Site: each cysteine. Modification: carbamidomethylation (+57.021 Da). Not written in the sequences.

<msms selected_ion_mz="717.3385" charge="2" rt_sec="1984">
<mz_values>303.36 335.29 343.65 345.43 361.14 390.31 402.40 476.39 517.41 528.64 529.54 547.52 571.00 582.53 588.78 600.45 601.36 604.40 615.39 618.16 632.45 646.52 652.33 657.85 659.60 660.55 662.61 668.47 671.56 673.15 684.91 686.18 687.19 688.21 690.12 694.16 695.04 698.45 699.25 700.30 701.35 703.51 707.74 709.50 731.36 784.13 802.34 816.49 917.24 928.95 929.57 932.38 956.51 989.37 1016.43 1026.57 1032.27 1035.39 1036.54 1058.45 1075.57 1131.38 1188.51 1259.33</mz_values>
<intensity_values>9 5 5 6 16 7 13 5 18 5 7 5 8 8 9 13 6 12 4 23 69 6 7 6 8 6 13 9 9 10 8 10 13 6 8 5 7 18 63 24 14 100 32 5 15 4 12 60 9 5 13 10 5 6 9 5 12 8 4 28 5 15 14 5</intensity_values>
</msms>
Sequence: AADCSLIADDVGAR - high
Modifications: only the fixed ones; Formula: C57H96N18O23S; Intensity explained: 48%; Bonds covered: 11 of 13; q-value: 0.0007; Measured neutral mass: 1432.662 Da; Cleavage: one end was not made by the enzyme
Assigned peaks: y3 at 303.36, a4 at 390.31, y4 at 402.40, y5 at 517.41, y11 2+ at 588.78, b6-H2O at 600.45, b6-H2O 13C at 601.36, y6-NH3 at 615.39, b6 at 618.16, y6 at 632.45, y12 2+ at 646.52, y7 at 703.51, b7 at 731.36, b8 at 802.34, y8 at 816.49, y9 at 929.57, y10 at 1016.43, b10 at 1032.27, b11 at 1131.38, b12 at 1188.51

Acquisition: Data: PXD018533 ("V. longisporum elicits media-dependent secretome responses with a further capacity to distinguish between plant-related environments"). In terms of species, the sample is from Verticillium longisporum. Sample details: strain: Vl43; material: culture supernatant (exoproteome); medium: simulated xylem medium; time: 4 days in test medium after 4 days pre-culture. enzyme=trypsin. Measured on LTQ Orbitrap Velos (CID). The fragment scans are low resolution (about ±0.5 m/z).